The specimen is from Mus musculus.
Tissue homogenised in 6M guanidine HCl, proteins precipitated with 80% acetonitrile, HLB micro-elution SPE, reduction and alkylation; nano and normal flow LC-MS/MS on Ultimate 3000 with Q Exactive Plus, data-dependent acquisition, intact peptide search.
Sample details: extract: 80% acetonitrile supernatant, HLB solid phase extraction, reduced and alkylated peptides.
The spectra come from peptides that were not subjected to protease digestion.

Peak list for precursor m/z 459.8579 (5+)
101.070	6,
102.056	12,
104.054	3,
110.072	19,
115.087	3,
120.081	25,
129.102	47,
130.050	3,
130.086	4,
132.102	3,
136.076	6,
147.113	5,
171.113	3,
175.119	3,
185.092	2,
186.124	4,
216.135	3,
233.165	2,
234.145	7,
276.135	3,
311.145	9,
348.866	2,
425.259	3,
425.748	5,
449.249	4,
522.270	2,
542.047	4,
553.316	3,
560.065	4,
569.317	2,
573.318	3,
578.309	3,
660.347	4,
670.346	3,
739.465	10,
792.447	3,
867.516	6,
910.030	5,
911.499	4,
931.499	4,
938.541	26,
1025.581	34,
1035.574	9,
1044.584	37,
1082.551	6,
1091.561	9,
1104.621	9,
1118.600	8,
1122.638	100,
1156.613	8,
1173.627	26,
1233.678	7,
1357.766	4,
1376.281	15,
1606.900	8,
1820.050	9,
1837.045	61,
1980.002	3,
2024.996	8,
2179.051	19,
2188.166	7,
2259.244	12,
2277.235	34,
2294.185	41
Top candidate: LGKNKLFQDEPSAQHRLVSK
Conf.: 0.90
PTMs: none | Formula: C101H167N31O30 | Calculated monoisotopic mass: 2294.2495 Da | Error: +1.6 ppm | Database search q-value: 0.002
What each peak is:
| m/z | ion |
|---|---|
| 147.113 | y1 |
| 234.145 | y2 |
| 739.465 | y6 |
| 867.516 | y7 |
| 1025.581 | y9 |
| 1122.638 | y10 |
| 171.113 | b2 |
| 1044.584 | b9 |
| 348.866 | b9+++ |
| 1173.627 | b10 |
| 129.102 | y1-H2O |
| 130.086 | y1-NH3 |
| 216.135 | y2-H2O |
| 425.259 | y7-H2O++ |
| 425.748 | y7-NH3++ |
| 1104.621 | y10-H2O |
| 1233.678 | y11-H2O |
| 578.309 | b10-H2O++ |
| 185.092 | internal PS |
| 186.124 | internal GK |
| 276.135 | internal FQ |
| 101.070 | imm. Q |
| 102.056 | imm. E |
| 110.072 | imm. H |
| 120.081 | imm. F |